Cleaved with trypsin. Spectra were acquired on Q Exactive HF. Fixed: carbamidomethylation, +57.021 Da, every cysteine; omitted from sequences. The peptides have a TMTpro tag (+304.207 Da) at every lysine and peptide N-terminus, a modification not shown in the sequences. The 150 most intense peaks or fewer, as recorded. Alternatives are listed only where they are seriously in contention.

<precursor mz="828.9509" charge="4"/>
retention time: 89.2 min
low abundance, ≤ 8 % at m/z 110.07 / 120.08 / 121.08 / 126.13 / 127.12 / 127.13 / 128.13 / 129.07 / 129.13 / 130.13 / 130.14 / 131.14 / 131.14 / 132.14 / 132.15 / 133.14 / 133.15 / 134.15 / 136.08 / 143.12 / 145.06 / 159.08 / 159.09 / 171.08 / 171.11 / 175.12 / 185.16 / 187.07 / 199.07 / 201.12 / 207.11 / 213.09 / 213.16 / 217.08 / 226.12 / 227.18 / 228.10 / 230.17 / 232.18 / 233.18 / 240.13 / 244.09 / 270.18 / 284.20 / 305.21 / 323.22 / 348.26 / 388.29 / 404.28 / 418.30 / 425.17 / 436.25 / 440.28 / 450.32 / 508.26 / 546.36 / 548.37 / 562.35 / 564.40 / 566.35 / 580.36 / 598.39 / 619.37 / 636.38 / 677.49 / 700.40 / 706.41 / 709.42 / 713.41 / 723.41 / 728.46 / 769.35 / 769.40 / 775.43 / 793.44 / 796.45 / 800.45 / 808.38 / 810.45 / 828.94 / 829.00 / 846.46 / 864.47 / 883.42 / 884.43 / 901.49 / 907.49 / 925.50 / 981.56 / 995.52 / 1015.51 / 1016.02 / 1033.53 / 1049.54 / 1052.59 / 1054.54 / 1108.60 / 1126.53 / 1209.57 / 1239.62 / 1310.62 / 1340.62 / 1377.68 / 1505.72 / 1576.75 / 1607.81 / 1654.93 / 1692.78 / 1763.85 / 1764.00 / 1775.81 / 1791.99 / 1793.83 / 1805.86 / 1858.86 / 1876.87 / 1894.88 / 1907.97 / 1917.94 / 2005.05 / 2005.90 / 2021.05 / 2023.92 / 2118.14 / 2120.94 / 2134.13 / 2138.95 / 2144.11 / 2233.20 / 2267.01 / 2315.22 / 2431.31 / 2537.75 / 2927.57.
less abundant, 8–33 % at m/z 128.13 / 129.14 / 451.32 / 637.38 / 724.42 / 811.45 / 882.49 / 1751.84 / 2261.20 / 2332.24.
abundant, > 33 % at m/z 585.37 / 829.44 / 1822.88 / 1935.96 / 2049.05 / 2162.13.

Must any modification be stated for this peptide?
The answer is no.

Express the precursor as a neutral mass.
Neutral mass = 4 × (m/z − 1.00728) = 3311.774 Da.

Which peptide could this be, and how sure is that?
LQYSEEPAEREDALILVAVASSGEK [0.99]

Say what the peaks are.
2049.05 b15; 1935.96 b14; 2162.13 b16; 1822.88 b13; 2332.24 b18; 637.38 y3; 451.32 y1; 811.45 y5; 2261.20 b17; 724.42 y4; 1751.84 b12; 128.13 tag reporter; 129.14 tag reporter; 882.49 y6; 131.14 tag reporter; 131.14 tag reporter; 127.13 tag reporter; 128.13 tag reporter; 132.15 tag reporter; 133.14 tag reporter; 130.14 tag reporter; 126.13 tag reporter; 130.13 tag reporter; 127.12 tag reporter; 129.13 tag reporter; 132.14 tag reporter; 580.36 y2; 133.15 tag reporter; 134.15 tag reporter; 1054.54 b6; 1907.97 a14; 2021.05 a15; 136.08 imm Y; 981.56 y7; 864.47 y6-18; 793.44 y5-18; 171.11 internal VA; 2134.13 a16; 305.21 cleaved tag; 143.12 internal VA-28; 418.30 b1; 546.36 b2; 1052.59 y8; 213.16 internal LV; 925.50 b5; 709.42 b3; 185.16 internal LV-28; 1917.94 b14-18; 796.45 b4; 2431.31 b19; 619.37 y3-18; 2233.20 a17; 284.20 internal LVA; 159.08 internal AS; 562.35 y2-18; 706.41 y4-18; 227.18 internal LI; 907.49 b5-18; 199.07 internal SE-18; 217.08 internal SE; 187.07 internal DA; 2144.11 b16-18; 1805.86 b13-17; 145.06 internal SG; 270.18 internal VAV; 2315.22 b18-17

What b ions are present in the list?
b1, b2, b3, b4, b5, b6, b12, b13, b14, b15, b16, b17, b18 and b19.